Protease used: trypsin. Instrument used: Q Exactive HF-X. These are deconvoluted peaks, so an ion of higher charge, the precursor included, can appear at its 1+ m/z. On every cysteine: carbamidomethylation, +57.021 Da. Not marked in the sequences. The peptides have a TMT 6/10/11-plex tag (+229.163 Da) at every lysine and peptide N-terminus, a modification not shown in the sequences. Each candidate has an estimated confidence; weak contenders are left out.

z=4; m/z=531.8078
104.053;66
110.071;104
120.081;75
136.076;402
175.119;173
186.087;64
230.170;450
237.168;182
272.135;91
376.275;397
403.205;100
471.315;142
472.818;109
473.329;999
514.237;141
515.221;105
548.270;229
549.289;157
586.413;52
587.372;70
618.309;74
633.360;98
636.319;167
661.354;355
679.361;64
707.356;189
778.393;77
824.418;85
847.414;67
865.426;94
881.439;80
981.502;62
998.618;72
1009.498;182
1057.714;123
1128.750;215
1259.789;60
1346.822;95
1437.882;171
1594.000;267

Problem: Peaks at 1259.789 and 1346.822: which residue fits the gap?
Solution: The gap is 87.033, which matches serine (S), residue mass 87.032.

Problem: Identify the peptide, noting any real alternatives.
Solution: FGDSAASMAIKNPK
Match confidence: 99%
Also possible: none

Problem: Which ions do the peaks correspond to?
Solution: 104.053 = immonium M | 120.081 = immonium F | 230.170 = tag ion | 237.168 = y2++ | 376.275 = y1 | 472.818 = y4++ | 473.329 = y2 | 549.289 = b3 | 587.372 = y3 | 618.309 = b4-H2O | 636.319 = b4 | 679.361 = a5 | 707.356 = b5 | 778.393 = b6 | 847.414 = b7-H2O | 865.426 = b7 | 1057.714 = y5 | 1128.750 = y6 | 1259.789 = y7 | 1346.822 = y8